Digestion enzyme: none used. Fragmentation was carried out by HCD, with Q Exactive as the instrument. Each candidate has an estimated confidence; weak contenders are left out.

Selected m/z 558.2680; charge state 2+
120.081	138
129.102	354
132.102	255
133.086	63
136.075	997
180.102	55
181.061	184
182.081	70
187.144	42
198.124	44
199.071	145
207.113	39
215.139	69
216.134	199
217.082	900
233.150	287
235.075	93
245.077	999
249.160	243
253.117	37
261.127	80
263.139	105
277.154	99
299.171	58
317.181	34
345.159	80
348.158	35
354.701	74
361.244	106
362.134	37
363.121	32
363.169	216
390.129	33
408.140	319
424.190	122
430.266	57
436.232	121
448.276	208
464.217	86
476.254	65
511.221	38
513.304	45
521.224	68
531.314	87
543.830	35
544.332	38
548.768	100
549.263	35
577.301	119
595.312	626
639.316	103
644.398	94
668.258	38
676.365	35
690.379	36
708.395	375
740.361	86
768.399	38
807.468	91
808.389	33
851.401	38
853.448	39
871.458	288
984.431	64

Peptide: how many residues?
Residue count: 9.

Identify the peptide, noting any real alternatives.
{"DEYIM[Oxidation]SKTL": "99%"}

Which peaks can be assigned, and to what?
245.077 b2 | 136.075 Y immonium | 217.082 a2 | 595.312 y5 | 708.395 y6 | 408.140 b3 | 871.458 y7 | 233.150 y2 | 132.102 y1 | 249.160 internal-YI-CO | 363.169 internal-M[Oxidation]SK | 448.276 y4 | 216.134 internal-SK | 424.190 internal-YIM[Oxidation] | 436.232 y7(2+) | 577.301 y5-H2O | 361.244 y3 | 277.154 internal-YI | 644.398 y6-CH4SO | 235.075 internal-M[Oxidation]S | 531.314 y5-CH4SO | 464.217 internal-M[Oxidation]SKT | 261.127 internal-IM[Oxidation] | 345.159 internal-M[Oxidation]SK-H2O | 354.701 y6(2+) | 215.139 y2-H2O | 521.224 b4 | 476.254 internal-IM[Oxidation]SK | 984.431 b8 | 299.171 internal-SKT-H2O | 430.266 y4-H2O | 198.124 internal-SK-H2O | 853.448 y7-H2O | 511.221 internal-YIM[Oxidation]S | 668.258 b5 | 690.379 y6-H2O | 549.263 p-H2O(2+) | 348.158 internal-IM[Oxidation]S | 317.181 internal-SKT | 390.129 b3-H2O

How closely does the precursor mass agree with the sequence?
The calculated m/z is 558.2681, so the error is -0.2 ppm.